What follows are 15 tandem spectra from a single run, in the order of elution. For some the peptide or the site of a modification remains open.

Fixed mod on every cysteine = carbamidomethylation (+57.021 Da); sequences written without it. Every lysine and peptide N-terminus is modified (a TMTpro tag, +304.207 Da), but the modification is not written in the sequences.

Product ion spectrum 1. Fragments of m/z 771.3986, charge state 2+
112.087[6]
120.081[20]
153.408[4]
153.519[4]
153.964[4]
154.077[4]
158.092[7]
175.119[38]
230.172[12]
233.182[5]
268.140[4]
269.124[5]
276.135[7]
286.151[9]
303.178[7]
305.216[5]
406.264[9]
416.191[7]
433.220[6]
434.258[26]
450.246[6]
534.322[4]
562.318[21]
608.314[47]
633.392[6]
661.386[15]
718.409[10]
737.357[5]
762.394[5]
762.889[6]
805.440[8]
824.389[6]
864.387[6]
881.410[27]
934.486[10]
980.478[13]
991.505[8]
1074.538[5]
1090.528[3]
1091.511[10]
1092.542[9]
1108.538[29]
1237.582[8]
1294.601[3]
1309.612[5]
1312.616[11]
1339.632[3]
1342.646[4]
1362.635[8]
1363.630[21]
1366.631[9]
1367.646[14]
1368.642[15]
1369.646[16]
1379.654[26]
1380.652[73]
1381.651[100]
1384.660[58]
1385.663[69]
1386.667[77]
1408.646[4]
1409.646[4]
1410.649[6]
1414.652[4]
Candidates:
1) EQVGSEGTFQR (99%)
Monoisotopic mass: 1540.7806 Da
Error: +1.3 ppm
Cleavages seen: 10 of 10
Measured neutral mass: 1540.783 Da
Fragment annotation: 112.09 = Imm-R-NH3, 120.08 = Imm-F, 158.09 = y(1)-NH3, 175.12 = y(1), 286.15 = y(2)-NH3, 303.18 = y(2), 305.22 = whole tag, 406.26 = a(1), 433.22 = y(3)-NH3, 434.26 = b(1), 450.25 = y(3), 534.32 = a(2), 562.32 = b(2), 608.31 = y(5), 633.39 = a(3), 661.39 = b(3), 718.41 = b(4), 737.36 = y(6), 762.39 = parent-H2O²⁺, 762.89 = parent-NH3²⁺, 805.44 = b(5), 824.39 = y(7), 864.39 = y(8)-NH3, 881.41 = y(8), 934.49 = b(6), 980.48 = y(9), 991.51 = b(7), 1074.54 = b(8)-H2O, 1090.53 = y(10)-H2O, 1091.51 = y(10)-NH3, 1092.54 = b(8), 1108.54 = y(10)

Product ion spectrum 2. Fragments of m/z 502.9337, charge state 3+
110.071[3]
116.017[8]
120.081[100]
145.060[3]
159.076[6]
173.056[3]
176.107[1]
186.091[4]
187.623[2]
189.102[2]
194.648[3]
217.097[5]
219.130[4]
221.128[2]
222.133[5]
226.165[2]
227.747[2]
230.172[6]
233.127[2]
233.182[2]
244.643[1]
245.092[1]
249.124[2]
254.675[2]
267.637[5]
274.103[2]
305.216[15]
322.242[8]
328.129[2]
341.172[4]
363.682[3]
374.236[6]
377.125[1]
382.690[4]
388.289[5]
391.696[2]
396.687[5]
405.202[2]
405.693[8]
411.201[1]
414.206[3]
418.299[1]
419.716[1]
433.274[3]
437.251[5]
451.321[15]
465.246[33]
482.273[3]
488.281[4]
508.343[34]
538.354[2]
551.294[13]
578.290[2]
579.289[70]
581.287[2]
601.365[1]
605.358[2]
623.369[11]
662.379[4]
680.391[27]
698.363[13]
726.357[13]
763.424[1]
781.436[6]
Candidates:
1) CNFTGDGK (99%)
Monoisotopic mass: 1505.7794 Da
Error: -0.1 ppm
Cleavages seen: 7 of 7
Measured neutral mass: 1505.779 Da
Fragment annotation: 120.08 = Imm-F, 145.06 = internal-GD-CO, 159.08 = internal-TG, 173.06 = internal-GD, 221.13 = internal-FT-CO, 226.17 = y(1)²⁺, 249.12 = internal-FT, 254.68 = y(2)²⁺, 274.10 = internal-TGD, 305.22 = whole tag, 437.25 = a(1), 451.32 = y(1), 465.25 = b(1), 508.34 = y(2), 551.29 = a(2), 579.29 = b(2), 605.36 = y(3)-H2O, 623.37 = y(3), 662.38 = y(4)-H2O, 680.39 = y(4), 698.36 = a(3), 726.36 = b(3), 763.42 = y(5)-H2O, 781.44 = y(5)

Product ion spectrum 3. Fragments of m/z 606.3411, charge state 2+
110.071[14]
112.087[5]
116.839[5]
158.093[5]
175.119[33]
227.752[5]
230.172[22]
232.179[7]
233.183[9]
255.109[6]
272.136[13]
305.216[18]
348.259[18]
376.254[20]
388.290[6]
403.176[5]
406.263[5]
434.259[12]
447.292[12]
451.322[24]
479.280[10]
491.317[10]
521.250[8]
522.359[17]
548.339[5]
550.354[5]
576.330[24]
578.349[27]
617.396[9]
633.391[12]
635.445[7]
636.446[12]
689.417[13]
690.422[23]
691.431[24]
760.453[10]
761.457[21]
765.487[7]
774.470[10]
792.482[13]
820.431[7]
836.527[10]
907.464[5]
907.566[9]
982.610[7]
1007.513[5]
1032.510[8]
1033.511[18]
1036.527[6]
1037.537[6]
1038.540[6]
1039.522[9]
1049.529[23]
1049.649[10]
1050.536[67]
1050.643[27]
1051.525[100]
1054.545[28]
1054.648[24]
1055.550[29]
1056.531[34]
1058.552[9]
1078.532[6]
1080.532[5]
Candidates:
1) SSVLTMNR (99%)
Monoisotopic mass: 1210.6664 Da
Error: +1.0 ppm
Cleavages seen: 6 of 7
Measured neutral mass: 1210.668 Da
Fragment annotation: 112.09 = Imm-R-NH3, 158.09 = y(1)-NH3, 175.12 = y(1), 272.14 = y(2)-NH3, 305.22 = whole tag, 403.18 = y(3)-NH3, 479.28 = b(2), 521.25 = y(4), 550.35 = a(3), 578.35 = b(3), 691.43 = b(4), 774.47 = b(5)-H2O, 792.48 = b(5), 820.43 = y(7)

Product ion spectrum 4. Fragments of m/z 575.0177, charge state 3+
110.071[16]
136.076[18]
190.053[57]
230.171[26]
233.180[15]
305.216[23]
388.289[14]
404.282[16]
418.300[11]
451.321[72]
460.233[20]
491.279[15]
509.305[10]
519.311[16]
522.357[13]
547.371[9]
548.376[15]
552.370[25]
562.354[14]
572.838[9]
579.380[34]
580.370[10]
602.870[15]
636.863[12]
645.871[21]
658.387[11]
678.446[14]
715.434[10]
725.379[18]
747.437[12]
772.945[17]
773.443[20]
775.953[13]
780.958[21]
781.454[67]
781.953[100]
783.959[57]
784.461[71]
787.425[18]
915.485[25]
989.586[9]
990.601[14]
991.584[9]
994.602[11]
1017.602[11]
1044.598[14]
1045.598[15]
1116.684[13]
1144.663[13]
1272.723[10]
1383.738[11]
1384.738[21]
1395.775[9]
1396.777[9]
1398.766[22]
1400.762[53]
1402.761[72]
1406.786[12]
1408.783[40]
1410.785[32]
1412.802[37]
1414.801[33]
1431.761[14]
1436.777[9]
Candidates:
1) VDREQLVQK (99%)
Monoisotopic mass: 1722.0285 Da
Error: +1.6 ppm
Cleavages seen: 5 of 8
Measured neutral mass: 1722.031 Da
Fragment annotation: 305.22 = whole tag, 404.28 = b(1), 451.32 = y(1), 519.31 = b(2), 562.35 = y(2)-NH3, 572.84 = b(7)²⁺, 579.38 = y(2), 602.87 = y(7)²⁺, 636.86 = b(8)²⁺, 658.39 = b(3)-NH3, 678.45 = y(3), 787.43 = b(4)-NH3, 915.49 = b(5)-NH3, 1017.60 = a(6), 1045.60 = b(6), 1144.66 = b(7), 1272.72 = b(8)

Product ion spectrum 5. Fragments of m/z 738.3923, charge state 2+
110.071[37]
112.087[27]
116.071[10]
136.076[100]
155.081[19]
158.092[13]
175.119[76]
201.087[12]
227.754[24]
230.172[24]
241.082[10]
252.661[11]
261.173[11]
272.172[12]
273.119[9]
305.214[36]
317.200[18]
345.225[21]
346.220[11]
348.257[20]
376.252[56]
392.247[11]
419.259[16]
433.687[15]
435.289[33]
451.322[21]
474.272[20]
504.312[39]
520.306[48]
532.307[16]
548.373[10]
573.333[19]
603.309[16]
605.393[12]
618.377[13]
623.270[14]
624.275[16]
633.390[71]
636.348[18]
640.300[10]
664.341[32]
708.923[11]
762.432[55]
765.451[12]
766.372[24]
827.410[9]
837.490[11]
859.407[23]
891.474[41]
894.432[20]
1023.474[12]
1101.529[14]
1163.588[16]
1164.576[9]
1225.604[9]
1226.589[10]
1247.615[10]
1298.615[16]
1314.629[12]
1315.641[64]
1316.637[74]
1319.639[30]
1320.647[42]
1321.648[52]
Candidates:
1) ALEFAPACHR (98%)
Monoisotopic mass: 1474.7676 Da
Error: +1.7 ppm
Cleavages seen: 5 of 9
Measured neutral mass: 1474.770 Da
Fragment annotation: 110.07 = Imm-H, 112.09 = Imm-R-NH3, 158.09 = y(1)-NH3, 175.12 = y(1), 305.21 = whole tag, 348.26 = a(1), 376.25 = b(1), 618.38 = b(3), 623.27 = y(5)-NH3, 640.30 = y(5), 765.45 = b(4)

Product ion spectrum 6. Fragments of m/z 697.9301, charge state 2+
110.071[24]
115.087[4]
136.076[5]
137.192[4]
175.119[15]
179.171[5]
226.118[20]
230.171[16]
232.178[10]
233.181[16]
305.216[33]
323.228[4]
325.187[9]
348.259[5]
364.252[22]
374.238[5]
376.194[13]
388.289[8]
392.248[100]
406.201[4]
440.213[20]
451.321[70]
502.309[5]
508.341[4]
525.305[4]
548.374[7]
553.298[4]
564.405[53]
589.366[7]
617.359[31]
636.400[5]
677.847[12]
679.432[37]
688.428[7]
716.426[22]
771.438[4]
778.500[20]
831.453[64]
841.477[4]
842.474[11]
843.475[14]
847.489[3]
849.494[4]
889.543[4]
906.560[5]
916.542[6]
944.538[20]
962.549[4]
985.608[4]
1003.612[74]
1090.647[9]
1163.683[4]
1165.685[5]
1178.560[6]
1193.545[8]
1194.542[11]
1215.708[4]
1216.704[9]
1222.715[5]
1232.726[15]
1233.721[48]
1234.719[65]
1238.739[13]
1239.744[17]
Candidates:
1) SPQVDIK (99%)
Monoisotopic mass: 1393.8426 Da
Error: +2.2 ppm
Cleavages seen: 6 of 6
Measured neutral mass: 1393.846 Da
Fragment annotation: 226.12 = internal-PQ, 305.22 = whole tag, 325.19 = internal-PQV, 364.25 = a(1), 392.25 = b(1), 440.21 = internal-PQVD, 451.32 = y(1), 502.31 = y(6)²⁺, 553.30 = internal-PQVDI, 564.41 = y(2), 589.37 = a(3), 617.36 = b(3), 679.43 = y(3), 688.43 = a(4), 716.43 = b(4), 778.50 = y(4), 831.45 = b(5), 906.56 = y(5), 916.54 = a(6), 944.54 = b(6), 985.61 = y(6)-H2O, 1003.61 = y(6)

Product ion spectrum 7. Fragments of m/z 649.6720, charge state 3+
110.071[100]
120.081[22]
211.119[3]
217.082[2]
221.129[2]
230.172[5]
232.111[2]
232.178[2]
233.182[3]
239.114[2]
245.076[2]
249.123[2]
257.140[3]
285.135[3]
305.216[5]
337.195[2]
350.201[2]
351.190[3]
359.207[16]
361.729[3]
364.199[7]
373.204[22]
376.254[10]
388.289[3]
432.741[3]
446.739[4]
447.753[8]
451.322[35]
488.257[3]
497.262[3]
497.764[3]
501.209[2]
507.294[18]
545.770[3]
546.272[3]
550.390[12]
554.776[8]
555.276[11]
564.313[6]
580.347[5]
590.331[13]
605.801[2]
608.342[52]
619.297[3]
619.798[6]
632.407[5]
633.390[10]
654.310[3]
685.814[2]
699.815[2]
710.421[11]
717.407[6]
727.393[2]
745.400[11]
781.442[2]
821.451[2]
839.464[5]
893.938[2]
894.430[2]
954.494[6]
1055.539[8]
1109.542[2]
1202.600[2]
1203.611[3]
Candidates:
1) AMTHFTDECVK (99%)
Monoisotopic mass: 1945.9887 Da
Error: +2.8 ppm
Cleavages seen: 10 of 10
Measured neutral mass: 1945.994 Da
Fragment annotation: 110.07 = Imm-H, 120.08 = Imm-F, 211.12 = internal-TH-CO, 217.08 = internal-TD, 221.13 = internal-FT-CO, 239.11 = internal-TH, 245.08 = internal-DE, 249.12 = internal-FT, 257.14 = internal-HF-CO, 285.14 = internal-HF, 305.22 = whole tag, 364.20 = b(4)-H2O²⁺, 373.20 = b(4)²⁺, 376.25 = b(1), 446.74 = b(5)²⁺, 451.32 = y(1), 488.26 = b(6)-H2O²⁺, 497.26 = b(6)²⁺, 497.76 = b(6)²⁺ isotope, 501.21 = internal-HFTD, 507.29 = b(2), 545.77 = b(7)-H2O²⁺, 546.27 = b(7)-H2O²⁺ isotope, 550.39 = y(2), 554.78 = b(7)²⁺, 555.28 = b(7)²⁺ isotope, 580.35 = a(3), 590.33 = b(3)-H2O, 608.34 = b(3), 619.30 = b(8)²⁺, 710.42 = y(3), 717.41 = a(4), 727.39 = b(4)-H2O, 745.40 = b(4), 821.45 = y(4)-H2O, 839.46 = y(4), 954.49 = y(5), 1055.54 = y(6), 1202.60 = y(7)

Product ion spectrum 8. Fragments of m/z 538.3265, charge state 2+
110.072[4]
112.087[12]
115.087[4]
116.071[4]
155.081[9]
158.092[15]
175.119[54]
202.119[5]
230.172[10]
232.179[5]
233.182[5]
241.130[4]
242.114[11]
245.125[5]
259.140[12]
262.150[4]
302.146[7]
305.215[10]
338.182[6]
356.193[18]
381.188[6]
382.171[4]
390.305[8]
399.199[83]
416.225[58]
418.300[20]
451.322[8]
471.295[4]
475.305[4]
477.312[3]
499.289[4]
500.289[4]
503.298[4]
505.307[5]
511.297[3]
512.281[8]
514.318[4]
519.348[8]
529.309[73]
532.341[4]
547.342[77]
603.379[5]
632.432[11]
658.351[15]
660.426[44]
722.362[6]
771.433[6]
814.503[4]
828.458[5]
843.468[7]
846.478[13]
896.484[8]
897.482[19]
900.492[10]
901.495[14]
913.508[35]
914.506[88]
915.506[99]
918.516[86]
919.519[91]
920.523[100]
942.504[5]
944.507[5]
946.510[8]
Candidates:
1) LEIPGSR (80%)
2) LELPGSR (15%)
Measured neutral mass: 1074.638 Da
Fragment annotation, taking the likeliest candidate: 112.09 = Imm-R-NH3, 158.09 = y(1)-NH3, 175.12 = y(1), 242.11 = internal-PGS, 245.13 = y(2)-NH3, 262.15 = y(2), 302.15 = y(3)-NH3, 305.22 = whole tag, 390.31 = a(1), 399.20 = y(4)-NH3, 416.23 = y(4), 418.30 = b(1), 511.30 = y(5)-H2O, 512.28 = y(5)-NH3, 519.35 = a(2), 529.31 = y(5), 547.34 = b(2), 632.43 = a(3), 658.35 = y(6), 660.43 = b(3), 814.50 = b(5)

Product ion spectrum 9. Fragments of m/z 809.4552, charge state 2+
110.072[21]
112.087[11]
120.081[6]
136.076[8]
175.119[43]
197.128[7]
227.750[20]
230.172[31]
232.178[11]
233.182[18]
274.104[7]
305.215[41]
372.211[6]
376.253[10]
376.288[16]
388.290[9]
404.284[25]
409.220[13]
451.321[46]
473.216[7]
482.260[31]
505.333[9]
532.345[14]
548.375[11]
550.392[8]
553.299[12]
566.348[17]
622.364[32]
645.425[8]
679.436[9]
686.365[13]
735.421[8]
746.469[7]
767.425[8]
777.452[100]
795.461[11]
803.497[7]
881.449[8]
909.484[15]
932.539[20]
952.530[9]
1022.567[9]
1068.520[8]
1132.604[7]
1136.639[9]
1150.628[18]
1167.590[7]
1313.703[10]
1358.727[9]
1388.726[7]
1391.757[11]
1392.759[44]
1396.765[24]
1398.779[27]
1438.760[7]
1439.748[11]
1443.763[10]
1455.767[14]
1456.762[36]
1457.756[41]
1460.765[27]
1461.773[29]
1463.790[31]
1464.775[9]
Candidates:
1) VQLTGEPVPM[Oxidation]AR (99%)
Monoisotopic mass: 1616.8881 Da
Error: +4.8 ppm
Cleavages seen: 7 of 11
Measured neutral mass: 1616.896 Da
Fragment annotation: 112.09 = Imm-R-NH3, 175.12 = y(1), 305.22 = whole tag, 376.29 = a(1), 404.28 = b(1), 473.22 = y(4)-NH3, 532.35 = b(2), 622.36 = y(6)-CH4SO, 645.43 = b(3), 686.37 = y(6), 746.47 = b(4), 777.45 = parent-CH4SO²⁺, 803.50 = b(5), 909.48 = y(9)-CH4SO, 932.54 = b(6), 1022.57 = y(10)-CH4SO, 1150.63 = y(11)-CH4SO, 1443.76 = b(11)

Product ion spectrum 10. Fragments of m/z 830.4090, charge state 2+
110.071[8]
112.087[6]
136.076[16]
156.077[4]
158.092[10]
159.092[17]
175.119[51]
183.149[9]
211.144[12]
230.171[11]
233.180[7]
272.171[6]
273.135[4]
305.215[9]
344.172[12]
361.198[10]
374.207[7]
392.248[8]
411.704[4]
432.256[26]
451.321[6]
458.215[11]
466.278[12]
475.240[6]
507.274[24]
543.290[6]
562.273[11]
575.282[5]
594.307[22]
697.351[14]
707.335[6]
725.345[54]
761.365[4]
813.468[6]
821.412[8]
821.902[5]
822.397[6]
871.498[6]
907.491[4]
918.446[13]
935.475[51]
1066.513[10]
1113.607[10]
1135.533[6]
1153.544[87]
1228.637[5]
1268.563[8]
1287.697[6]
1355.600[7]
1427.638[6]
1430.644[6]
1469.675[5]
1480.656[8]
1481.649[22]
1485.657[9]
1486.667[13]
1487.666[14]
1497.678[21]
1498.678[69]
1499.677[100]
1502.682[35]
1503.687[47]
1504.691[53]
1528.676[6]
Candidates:
1) SDSMPLYSNWR (99%)
Monoisotopic mass: 1658.8047 Da
Error: -0.8 ppm
Cleavages seen: 10 of 10
Measured neutral mass: 1658.803 Da
Fragment annotation: 112.09 = Imm-R-NH3, 136.08 = Imm-Y, 158.09 = y(1)-NH3, 159.09 = Imm-W, 175.12 = y(1), 183.15 = internal-PL-CO, 211.14 = internal-PL, 305.22 = whole tag, 344.17 = y(2)-NH3, 361.20 = y(2), 374.21 = internal-PLY, 392.25 = b(1), 458.22 = y(3)-NH3, 475.24 = y(3), 507.27 = b(2), 562.27 = y(4), 575.28 = internal-PLYSN, 594.31 = b(3), 697.35 = a(4), 707.34 = b(4)-H2O, 725.35 = b(4), 761.37 = internal-PLYSNW, 821.90 = parent-NH3²⁺, 822.40 = b(5), 907.49 = a(6), 918.45 = y(7)-NH3, 935.48 = b(6), 1066.51 = y(8), 1135.53 = y(9)-H2O, 1153.54 = y(9), 1268.56 = y(10)

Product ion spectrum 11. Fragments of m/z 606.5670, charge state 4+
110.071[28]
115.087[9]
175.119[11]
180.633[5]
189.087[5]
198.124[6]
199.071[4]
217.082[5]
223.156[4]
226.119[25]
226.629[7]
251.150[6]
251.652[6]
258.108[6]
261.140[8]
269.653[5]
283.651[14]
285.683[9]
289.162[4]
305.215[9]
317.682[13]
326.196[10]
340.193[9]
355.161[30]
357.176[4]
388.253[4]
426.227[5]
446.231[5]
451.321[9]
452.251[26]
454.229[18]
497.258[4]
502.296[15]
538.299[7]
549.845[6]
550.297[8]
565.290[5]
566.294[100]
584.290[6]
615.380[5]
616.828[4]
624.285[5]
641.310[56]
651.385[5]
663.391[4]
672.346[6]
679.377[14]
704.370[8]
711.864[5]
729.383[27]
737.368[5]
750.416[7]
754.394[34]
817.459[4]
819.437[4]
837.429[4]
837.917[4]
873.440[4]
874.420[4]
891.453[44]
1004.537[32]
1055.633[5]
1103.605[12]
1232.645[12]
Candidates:
1) M[Oxidation]NLASEPQEVLHIGSAHNR (99%)
Monoisotopic mass: 2422.2348 Da
Error: +1.7 ppm
Cleavages seen: 15 of 18
Measured neutral mass: 2422.239 Da
Fragment annotation: 110.07 = Imm-H, 175.12 = y(1), 189.09 = internal-SE-CO, 198.12 = internal-PQ-CO, 199.07 = internal-SE-H2O, 217.08 = internal-SE, 223.16 = internal-LH-CO, 226.12 = internal-PQ, 251.15 = internal-LH, 258.11 = internal-QE, 289.16 = y(2), 305.22 = whole tag, 355.16 = internal-EPQ, 357.18 = internal-QEV, 446.23 = y(8)²⁺, 452.25 = b(1), 454.23 = internal-PQEV, 497.26 = y(4), 502.30 = b(2)-CH4SO, 538.30 = a(2), 566.29 = b(2), 584.29 = y(5), 615.38 = b(3)-CH4SO, 616.83 = y(11)²⁺, 624.29 = y(6)-NH3, 641.31 = y(6), 651.39 = a(3), 672.35 = y(12)-NH3²⁺, 679.38 = b(3), 704.37 = internal-PQEVLH, 729.38 = y(13)²⁺, 737.37 = y(7)-NH3, 750.42 = b(4), 754.39 = y(7), 819.44 = b(5)-H2O, 837.43 = y(15)²⁺, 873.44 = y(8)-H2O, 874.42 = y(8)-NH3, 891.45 = y(8), 1004.54 = y(9), 1103.61 = y(10), 1232.65 = y(11)

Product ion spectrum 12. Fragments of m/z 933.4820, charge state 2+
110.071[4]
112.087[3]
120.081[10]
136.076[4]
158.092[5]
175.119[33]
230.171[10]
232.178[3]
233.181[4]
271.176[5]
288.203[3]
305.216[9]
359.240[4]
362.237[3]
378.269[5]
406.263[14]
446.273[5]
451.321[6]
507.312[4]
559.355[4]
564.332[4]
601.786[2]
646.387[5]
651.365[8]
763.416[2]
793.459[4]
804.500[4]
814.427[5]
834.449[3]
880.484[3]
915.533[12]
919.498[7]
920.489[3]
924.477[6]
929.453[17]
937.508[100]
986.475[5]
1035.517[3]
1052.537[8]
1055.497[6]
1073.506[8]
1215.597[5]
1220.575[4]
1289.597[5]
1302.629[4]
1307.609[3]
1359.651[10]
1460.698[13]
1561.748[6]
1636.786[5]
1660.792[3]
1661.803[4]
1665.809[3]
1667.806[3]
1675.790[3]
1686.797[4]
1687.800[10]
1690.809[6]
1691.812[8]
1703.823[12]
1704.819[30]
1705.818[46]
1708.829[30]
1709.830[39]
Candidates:
1) TTGSYDGSFSLSALR (99%)
Monoisotopic mass: 1864.9491 Da
Error: +0.2 ppm
Cleavages seen: 14 of 14
Measured neutral mass: 1864.949 Da
Fragment annotation: 112.09 = Imm-R-NH3, 120.08 = Imm-F, 136.08 = Imm-Y, 158.09 = y(1)-NH3, 175.12 = y(1), 271.18 = y(2)-NH3, 288.20 = y(2), 305.22 = whole tag, 359.24 = y(3), 378.27 = a(1), 406.26 = b(1), 446.27 = y(4), 507.31 = b(2), 559.36 = y(5), 564.33 = b(3), 646.39 = y(6), 651.37 = b(4), 793.46 = y(7), 814.43 = b(5), 880.48 = y(8), 919.50 = y(9)-H2O, 920.49 = y(9)-NH3, 924.48 = parent-H2O²⁺, 929.45 = b(6), 937.51 = y(9), 986.48 = b(7), 1035.52 = y(10)-NH3, 1052.54 = y(10), 1055.50 = b(8)-H2O, 1073.51 = b(8), 1215.60 = y(11), 1220.58 = b(9), 1289.60 = b(10)-H2O, 1302.63 = y(12), 1307.61 = b(10), 1359.65 = y(13), 1460.70 = y(14)

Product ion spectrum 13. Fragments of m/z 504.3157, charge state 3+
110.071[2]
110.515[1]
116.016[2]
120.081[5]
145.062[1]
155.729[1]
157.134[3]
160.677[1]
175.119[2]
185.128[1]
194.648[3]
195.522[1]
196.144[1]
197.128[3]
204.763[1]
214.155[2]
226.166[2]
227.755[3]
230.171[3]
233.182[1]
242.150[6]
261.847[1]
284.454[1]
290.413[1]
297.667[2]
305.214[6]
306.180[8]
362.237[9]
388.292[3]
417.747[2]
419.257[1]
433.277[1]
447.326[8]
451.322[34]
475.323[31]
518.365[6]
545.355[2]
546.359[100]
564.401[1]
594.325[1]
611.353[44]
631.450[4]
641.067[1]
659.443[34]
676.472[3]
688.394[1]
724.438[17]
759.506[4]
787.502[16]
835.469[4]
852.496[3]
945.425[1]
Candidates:
1) GIALQLCK (99%)
Monoisotopic mass: 1509.9198 Da
Error: +3.6 ppm
Cleavages seen: 7 of 7
Measured neutral mass: 1509.925 Da
Fragment annotation: 157.13 = internal-IA-CO, 185.13 = internal-IA, 214.16 = internal-LQ-CO, 226.17 = y(1)²⁺, 242.15 = internal-LQ, 297.67 = y(2)-NH3²⁺, 305.21 = whole tag, 306.18 = y(2)²⁺, 362.24 = b(1), 447.33 = a(2), 451.32 = y(1), 475.32 = b(2), 518.37 = a(3), 546.36 = b(3), 594.33 = y(2)-NH3, 611.35 = y(2), 631.45 = a(4), 659.44 = b(4), 724.44 = y(3), 759.51 = a(5), 787.50 = b(5), 835.47 = y(4)-NH3, 852.50 = y(4)

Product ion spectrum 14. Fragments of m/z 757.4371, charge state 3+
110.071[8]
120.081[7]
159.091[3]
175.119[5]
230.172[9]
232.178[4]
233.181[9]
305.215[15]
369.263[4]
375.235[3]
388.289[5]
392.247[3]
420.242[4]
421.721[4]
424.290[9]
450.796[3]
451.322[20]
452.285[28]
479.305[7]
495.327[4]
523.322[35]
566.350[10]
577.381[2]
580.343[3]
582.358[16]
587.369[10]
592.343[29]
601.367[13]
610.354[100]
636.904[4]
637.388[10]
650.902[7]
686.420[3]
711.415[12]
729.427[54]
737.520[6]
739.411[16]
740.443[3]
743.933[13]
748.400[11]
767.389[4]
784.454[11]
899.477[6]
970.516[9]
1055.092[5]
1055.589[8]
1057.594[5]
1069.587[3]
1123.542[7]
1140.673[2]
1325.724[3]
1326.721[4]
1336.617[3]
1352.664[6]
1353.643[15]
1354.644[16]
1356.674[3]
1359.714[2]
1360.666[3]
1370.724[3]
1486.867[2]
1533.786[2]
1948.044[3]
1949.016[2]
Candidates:
1) KYGPFVADFADK (99%)
Monoisotopic mass: 2269.2928 Da
Error: -1.5 ppm
Cleavages seen: 10 of 11
Measured neutral mass: 2269.289 Da
Fragment annotation: 120.08 = Imm-F, 305.22 = whole tag, 369.26 = b(1)²⁺, 450.80 = b(2)²⁺, 451.32 = y(1), 479.31 = b(3)²⁺, 566.35 = y(2), 601.37 = b(5)²⁺, 637.39 = y(3), 650.90 = b(6)²⁺, 686.42 = b(7)²⁺, 737.52 = b(1), 743.93 = b(8)²⁺, 784.45 = y(4), 899.48 = y(5), 970.52 = y(6), 1069.59 = y(7), 1370.72 = y(10), 1486.87 = b(8), 1533.79 = y(11)

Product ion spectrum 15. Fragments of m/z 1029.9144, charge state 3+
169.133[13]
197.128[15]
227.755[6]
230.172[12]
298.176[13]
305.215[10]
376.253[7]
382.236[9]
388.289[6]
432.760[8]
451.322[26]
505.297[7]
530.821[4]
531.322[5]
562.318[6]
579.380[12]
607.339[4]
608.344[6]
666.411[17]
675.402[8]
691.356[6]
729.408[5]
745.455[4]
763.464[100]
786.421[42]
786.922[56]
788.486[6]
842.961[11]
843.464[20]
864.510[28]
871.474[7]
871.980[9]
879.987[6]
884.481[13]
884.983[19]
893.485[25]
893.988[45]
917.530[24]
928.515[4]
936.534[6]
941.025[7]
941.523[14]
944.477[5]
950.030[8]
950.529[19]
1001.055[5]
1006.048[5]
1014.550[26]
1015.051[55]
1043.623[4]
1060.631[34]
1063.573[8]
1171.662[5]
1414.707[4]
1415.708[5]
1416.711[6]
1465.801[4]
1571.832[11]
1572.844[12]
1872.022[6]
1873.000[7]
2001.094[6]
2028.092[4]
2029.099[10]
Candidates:
1) AEGENRPIATLDLTLEPVTPSQK (99%)
Monoisotopic mass: 3086.7109 Da
Error: +3.4 ppm
Cleavages seen: 14 of 22
Measured neutral mass: 3086.721 Da
Fragment annotation: 169.13 = internal-PV-CO, 197.13 = internal-PV, 298.18 = internal-PVT, 305.22 = whole tag, 376.25 = b(1), 382.24 = y(4)²⁺, 432.76 = y(5)²⁺, 451.32 = y(1), 505.30 = b(2), 530.82 = y(7)²⁺, 531.32 = y(7)²⁺ isotope, 562.32 = b(3), 579.38 = y(2), 666.41 = y(3), 691.36 = b(4), 745.46 = y(4)-H2O, 763.46 = y(4), 786.42 = b(12)²⁺, 786.92 = b(12)²⁺ isotope, 842.96 = b(13)²⁺, 843.46 = b(13)²⁺ isotope, 864.51 = y(5), 884.48 = b(14)-H2O²⁺, 884.98 = b(14)-NH3²⁺, 893.49 = b(14)²⁺, 893.99 = b(14)²⁺ isotope, 941.03 = b(15)-H2O²⁺, 941.52 = b(15)-NH3²⁺, 944.48 = b(6)-NH3, 950.03 = b(15)²⁺, 950.53 = y(15)-NH3²⁺, 1006.05 = b(16)-NH3²⁺, 1014.55 = b(16)²⁺, 1015.05 = b(16)²⁺ isotope, 1060.63 = y(7), 1571.83 = b(12), 1572.84 = b(12) isotope, 2028.09 = b(16), 2029.10 = b(16) isotope

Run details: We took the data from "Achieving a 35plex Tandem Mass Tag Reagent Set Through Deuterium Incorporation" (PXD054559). The material is from Homo sapiens. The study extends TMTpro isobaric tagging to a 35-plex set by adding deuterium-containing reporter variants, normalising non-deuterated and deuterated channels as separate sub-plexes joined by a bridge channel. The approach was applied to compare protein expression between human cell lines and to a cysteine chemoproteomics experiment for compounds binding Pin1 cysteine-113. The sample: material: cells. For digestion, trypsin was used. Fragmentation: HCD.